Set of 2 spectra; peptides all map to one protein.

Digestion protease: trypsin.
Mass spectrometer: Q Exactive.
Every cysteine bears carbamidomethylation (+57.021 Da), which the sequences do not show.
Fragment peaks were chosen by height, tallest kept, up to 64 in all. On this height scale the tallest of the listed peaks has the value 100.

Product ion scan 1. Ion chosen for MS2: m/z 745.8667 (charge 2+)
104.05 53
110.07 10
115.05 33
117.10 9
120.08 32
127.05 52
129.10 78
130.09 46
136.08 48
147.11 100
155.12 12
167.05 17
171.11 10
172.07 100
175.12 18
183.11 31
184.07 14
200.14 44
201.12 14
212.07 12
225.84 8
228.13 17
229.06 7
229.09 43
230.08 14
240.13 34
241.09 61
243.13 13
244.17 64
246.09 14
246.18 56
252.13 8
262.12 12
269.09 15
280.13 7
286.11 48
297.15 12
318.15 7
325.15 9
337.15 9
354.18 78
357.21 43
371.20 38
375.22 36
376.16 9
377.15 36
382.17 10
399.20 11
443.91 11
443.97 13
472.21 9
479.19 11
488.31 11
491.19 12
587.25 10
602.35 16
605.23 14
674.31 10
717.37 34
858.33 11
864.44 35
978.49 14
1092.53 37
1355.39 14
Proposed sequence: GGGNINNFDNIEVK
Chance of being right: 99%
Ion assignments: 172.07: b3 | 147.11: y1 | 129.10: y1-H2O | 246.18: y2 | 286.11: b4 | 130.09: y1-NH3 | 229.09: internal-GGN | 357.21: y3-H2O | 371.20: a5 | 1092.53: y9 | 375.22: y3 | 377.15: internal-NFD | 864.44: y7 | 717.37: y6 | 115.05: b2 | 120.08: imm(F) | 602.35: y5 | 269.09: b4-NH3 | 978.49: y8 | 491.19: internal-NNFD | 488.31: y4 | 399.20: b5 | 382.17: b5-NH3 | 472.21: internal-DNIE | 376.16: internal-NNF

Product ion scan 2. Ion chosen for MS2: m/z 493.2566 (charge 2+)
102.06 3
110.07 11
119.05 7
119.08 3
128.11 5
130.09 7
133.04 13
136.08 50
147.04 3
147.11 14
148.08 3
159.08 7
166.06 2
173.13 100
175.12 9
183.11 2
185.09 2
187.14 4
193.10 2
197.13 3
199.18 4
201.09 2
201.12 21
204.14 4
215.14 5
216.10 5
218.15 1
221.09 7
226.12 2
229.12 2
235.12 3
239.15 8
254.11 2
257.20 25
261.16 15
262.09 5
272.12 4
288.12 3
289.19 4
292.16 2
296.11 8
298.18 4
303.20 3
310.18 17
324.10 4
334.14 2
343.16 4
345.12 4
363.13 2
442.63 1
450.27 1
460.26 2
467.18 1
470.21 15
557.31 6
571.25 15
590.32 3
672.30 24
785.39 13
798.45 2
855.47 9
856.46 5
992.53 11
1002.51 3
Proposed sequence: SLITTCYK
Chance of being right: 99%
Ion assignments: 173.13: a2 | 136.08: imm(Y) | 672.30: y5 | 201.12: b2 | 310.18: y2 | 470.21: y3 | 571.25: y4 | 147.11: y1 | 785.39: y6 | 133.04: imm(C(cam)) | 296.11: internal-CY-CO | 130.09: y1-NH3 | 262.09: internal-TC | 215.14: internal-IT | 345.12: internal-TTC-H2O | 324.10: internal-CY | 187.14: internal-IT-CO | 197.13: internal-IT-H2O | 363.13: internal-TTC | 183.11: b2-H2O | 292.16: y2-H2O
Looks chimeric with: YGAPPHGGIAPGLDR/3 at m/z 493.26, with 175.12: y1 | 221.09: b2 | 557.31: y5 | 798.45: y8 | 855.47: y9 | 992.53: y10

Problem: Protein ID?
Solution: Modification methylase EcoRI (ecoRIM, A0A0B7GPN7, Treponema phagedenis).

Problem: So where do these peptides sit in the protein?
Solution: SLITTCYK (75-82), GGGNINNFDNIEVK (104-117).

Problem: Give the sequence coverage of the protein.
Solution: Out of 356 residues, 22; that is 6%.